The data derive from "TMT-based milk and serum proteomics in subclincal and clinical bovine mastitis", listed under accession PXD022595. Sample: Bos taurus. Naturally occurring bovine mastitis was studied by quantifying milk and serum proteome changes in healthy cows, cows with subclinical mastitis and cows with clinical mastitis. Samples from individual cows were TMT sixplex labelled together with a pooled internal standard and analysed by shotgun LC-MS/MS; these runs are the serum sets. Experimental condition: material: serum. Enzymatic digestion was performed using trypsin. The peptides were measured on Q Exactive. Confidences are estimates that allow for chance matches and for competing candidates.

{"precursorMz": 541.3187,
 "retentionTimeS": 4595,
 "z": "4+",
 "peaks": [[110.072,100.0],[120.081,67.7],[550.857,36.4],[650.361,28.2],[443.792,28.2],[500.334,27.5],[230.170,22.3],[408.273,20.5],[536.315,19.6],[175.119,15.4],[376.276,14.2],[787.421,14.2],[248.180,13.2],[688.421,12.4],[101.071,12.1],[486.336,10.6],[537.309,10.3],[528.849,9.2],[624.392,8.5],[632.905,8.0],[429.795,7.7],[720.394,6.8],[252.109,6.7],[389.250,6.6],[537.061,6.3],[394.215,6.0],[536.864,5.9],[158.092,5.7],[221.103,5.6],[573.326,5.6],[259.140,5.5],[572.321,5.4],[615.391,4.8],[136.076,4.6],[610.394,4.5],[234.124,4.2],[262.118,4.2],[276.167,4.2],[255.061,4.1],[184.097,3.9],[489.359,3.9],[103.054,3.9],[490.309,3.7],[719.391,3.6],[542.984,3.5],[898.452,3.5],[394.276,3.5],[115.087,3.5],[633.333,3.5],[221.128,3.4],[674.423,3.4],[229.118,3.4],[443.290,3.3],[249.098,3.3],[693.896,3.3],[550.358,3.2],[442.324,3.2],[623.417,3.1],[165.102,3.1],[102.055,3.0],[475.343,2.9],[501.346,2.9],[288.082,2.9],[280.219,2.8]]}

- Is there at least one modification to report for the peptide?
  Yes. To report: a TMT 6/10/11-plex tag on the N-terminus and a TMT 6/10/11-plex tag on K1.

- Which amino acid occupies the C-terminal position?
  R (arginine).

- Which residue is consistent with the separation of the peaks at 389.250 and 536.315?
  With a residue mass of 147.068, phenylalanine (F) matches the gap of 147.065.

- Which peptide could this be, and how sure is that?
  (tmt)-K(tmt)VEALTFQHNFLTR [0.99]

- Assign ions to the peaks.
  imm. Q 101.071
imm. E 102.055
imm. H 110.072
imm. F 120.081
y(1)-NH3 158.092
y(1) 175.119
int VE 229.118
cleaved tag 230.170
int NF-CO 234.124
int HN 252.109
y(2)-NH3 259.140
int NF 262.118
y(2) 276.167
y(3) 389.250
y(6)^2+ 394.215
b(3)^2+ 408.273
b(4)^2+ 443.792
b(5)^2+ 500.334
y(4) 536.315
precursor-NH3^4+ 537.061
precursor-NH3^4+ isotope 537.309
b(10)^3+ 542.984
b(6)^2+ 550.857
b(7)-H2O^2+ 615.391
b(7)^2+ 624.392
y(5)-NH3 633.333
y(5) 650.361
b(8)^2+ 688.421
y(6) 787.421
y(7)-NH3 898.452

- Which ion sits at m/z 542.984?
  The signal at m/z 542.984 corresponds to b(10)^3+, namely the first 10 residues (KVEALTFQHN), charge 3+.

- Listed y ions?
  y1, y2, y3, y4, y5 and y6.

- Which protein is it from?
  Angiotensinogen (AGT, P01017), residues 346 to 359; the same sequence is also encoded elsewhere (other genes: 1).

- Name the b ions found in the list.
  b3, b4, b5, b6, b7, b8 and b10.